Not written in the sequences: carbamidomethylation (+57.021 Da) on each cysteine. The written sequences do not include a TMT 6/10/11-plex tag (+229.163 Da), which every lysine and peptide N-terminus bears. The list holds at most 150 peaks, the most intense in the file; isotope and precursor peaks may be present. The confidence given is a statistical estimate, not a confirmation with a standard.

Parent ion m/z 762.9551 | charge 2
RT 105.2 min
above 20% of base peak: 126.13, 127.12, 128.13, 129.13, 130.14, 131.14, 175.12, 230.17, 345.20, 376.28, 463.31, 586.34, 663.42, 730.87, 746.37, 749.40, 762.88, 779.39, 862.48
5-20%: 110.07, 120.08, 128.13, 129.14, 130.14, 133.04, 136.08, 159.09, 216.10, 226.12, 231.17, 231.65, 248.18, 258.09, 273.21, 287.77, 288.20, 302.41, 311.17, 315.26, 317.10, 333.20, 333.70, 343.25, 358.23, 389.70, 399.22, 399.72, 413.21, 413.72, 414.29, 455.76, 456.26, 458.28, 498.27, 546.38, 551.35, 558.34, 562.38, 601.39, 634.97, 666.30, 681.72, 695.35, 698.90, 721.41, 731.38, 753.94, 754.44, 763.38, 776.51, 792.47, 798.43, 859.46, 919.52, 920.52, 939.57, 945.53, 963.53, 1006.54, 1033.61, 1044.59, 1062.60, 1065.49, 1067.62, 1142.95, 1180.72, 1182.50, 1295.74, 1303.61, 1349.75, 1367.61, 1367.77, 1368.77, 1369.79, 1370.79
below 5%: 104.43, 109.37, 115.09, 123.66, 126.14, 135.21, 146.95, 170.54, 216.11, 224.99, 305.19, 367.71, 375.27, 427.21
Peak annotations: y1 376.28; y2 463.31; y3 562.38; y4 663.42; y5 776.51; y6 939.57; y7 1067.62; y8 1180.72; b1 345.20; b2 458.28; b3 586.34; b4 749.40; b5 862.48; b6 963.53; b7 1062.60; b6-H2O 945.53; b7-H2O 1044.59; a3 558.34; a4 721.41; prec-H2O^2 753.94; prec-NH3^2 754.44; imm. Y 136.08; intact tag 230.17; reporter ion 126.13; reporter ion 126.14; reporter ion 127.12; reporter ion 128.13; reporter ion 128.13; reporter ion 129.13; reporter ion 129.14; reporter ion 130.14; reporter ion 130.14; reporter ion 131.14; intact tag isotope 231.17
Top hit: DLQYITVSK
Certainty: 0.99
Modified residues: only the fixed ones | Chemical formula: C64[13C]8H119N13[15N]2O20 | Theoretical neutral mass: 1523.8965 Da | Precursor mass error: -0.6 ppm | Cleavages seen: 8 of 8 | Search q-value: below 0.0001 | Protein match: Afadin, adherens junction formation factor (AFDN, A0ABI7ZT48) | Precursor neutral mass: 1523.896 Da | Residues the ladder does not order: none

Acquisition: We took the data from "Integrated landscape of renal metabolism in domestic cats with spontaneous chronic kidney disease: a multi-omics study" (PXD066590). Sample origin: Felis catus. Recorded for this sample: material: kidney cortex. enzyme=trypsin. The mass spectrometer was Orbitrap Fusion Lumos.